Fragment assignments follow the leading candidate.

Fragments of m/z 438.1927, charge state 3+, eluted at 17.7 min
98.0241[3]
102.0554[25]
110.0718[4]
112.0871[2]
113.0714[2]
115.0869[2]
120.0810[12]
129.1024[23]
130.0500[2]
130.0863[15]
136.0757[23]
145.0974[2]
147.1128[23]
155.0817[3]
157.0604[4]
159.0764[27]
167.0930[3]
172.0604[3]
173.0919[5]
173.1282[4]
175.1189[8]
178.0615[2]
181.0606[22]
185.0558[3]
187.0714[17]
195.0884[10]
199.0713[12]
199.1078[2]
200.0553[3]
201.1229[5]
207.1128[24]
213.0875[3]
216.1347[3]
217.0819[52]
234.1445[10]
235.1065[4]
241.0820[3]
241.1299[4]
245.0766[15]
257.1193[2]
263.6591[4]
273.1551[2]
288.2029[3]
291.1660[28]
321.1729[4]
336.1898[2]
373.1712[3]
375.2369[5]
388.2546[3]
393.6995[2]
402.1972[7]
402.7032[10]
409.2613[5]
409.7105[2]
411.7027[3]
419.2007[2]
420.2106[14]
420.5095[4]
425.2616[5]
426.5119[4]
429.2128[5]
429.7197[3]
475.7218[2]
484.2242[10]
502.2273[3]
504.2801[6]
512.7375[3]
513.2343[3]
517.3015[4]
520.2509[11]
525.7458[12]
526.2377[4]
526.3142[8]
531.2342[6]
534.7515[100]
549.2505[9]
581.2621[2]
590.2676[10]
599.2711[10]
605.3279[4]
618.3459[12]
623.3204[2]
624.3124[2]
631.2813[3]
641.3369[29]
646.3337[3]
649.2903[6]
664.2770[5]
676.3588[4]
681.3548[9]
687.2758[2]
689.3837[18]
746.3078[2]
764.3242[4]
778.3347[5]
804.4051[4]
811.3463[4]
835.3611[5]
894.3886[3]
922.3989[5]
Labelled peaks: y(1) +K at 147.1128 | y(2) +S at 234.1445 | y(3) +G at 291.1660 | y(4) +E at 420.2106 | y(5) +E at 549.2505 | y(6) +D at 664.2770 | y(7) +F at 811.3463 | y(8)(2+) +R at 484.2242 | y(9)(2+) +T at 534.7515 | y(10)(2+) +E at 599.2711 | b(2) +DE at 245.0766 | b(4) +TR at 502.2273 | b(5) +F at 649.2903 | b(6) +D at 764.3242 | y(1)-18 at 129.1024 | y(1)-17 at 130.0863 | y(2)-18 at 216.1347 | y(3)-18 at 273.1551 | y(4)-18 at 402.1972 | y(9)-18(2+) at 525.7458 | y(9)-17(2+) at 526.2377 | y(10)-18(2+) at 590.2676 | b(5)-18 at 631.2813 | b(6)-18 at 746.3078 | a(2) at 217.0819 | internal-EG-28 at 159.0764 | internal-EG at 187.0714 | internal-RFD at 419.2007 | internal-TRFD at 520.2509 | imm. E at 102.0554 | imm. R-17 at 112.0871 | imm. F at 120.0810
Peptide call: DETRFDEEGSK - 99%
Monoisotopic mass: 1311.5579 Da
Error: -1.2 ppm
Backbone bonds with an ion: 10 of 10
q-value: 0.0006
Precursor neutral mass: 1311.556 Da
Residues whose order the peaks leave open: none

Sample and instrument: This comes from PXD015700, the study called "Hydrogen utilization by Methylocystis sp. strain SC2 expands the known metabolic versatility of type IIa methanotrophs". This one is from Methylocystis hydrogenophila. Cell pellets lysed by sonication in 2% sodium deoxycholate with TCEP at 95 °C, alkylated with iodoacetamide, digested with LysC and trypsin, SDC removed with TFA, C18 desalted; label-free LC-MS/MS on Q Exactive. Conditions of this sample: strain: SC2; material: cells. The digestion used trypsin. The experiment used Q Exactive as its mass spectrometer.